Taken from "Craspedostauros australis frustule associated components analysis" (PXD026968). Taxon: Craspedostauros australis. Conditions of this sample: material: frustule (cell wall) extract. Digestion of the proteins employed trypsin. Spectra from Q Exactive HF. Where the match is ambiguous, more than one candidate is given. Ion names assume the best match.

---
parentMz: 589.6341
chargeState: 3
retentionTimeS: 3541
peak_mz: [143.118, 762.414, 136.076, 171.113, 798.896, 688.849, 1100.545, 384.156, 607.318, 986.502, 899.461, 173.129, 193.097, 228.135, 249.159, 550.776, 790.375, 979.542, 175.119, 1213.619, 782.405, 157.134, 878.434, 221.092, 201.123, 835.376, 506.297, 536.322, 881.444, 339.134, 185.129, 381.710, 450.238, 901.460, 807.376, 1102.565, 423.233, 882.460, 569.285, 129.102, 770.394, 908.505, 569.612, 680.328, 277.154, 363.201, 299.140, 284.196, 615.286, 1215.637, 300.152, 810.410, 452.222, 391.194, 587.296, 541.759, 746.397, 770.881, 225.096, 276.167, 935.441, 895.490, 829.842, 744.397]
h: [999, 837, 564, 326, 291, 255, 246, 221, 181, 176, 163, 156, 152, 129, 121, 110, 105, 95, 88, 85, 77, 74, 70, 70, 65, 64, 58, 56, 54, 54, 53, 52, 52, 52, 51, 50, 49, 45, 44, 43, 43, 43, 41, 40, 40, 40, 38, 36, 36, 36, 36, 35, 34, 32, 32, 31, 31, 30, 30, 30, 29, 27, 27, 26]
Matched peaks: 175.119: y1; 276.167: y2; 423.233: y3; 536.322: y4; 762.414: y6; 381.710: y6^2; 899.461: y7; 450.238: y7^2; 986.502: y8; 1100.545: y9; 550.776: y9^2; 1213.619: y10; 607.318: y10^2; 688.849: y11^2; 770.394: y12^2; 798.896: y13^2; 171.113: b2; 228.135: b3; 391.194: b4; 744.397: y6-H2O; 680.328: y11-NH3^2; 790.375: y13-NH3^2; 143.118: a2; 363.201: a4; 193.097: int(GY-CO); 221.092: int(GY); 225.096: int(SH); 249.159: int(YL-CO); 277.154: int(YL); 384.156: int(GYY); 452.222: int(LNSH); 136.076: immonium Y
Best candidate: AVGYYLNSHPELFTR
Est. probability: 99%
Other possibilities: none found
Modified residues: none | Formula: C82H119N21O23 | Calculated monoisotopic mass: 1765.8788 Da | Precursor error: +1.0 ppm | Intensity explained: 78% | Bonds covered: 12 of 14 | From protein: Uncharacterized protein (CAUS1442_LOCUS6084, A0A7R9WU60) | Residues: 26-40 | Species: Craspedostauros australis | Order not fixed by the main ion series: A1-V2, P10-E11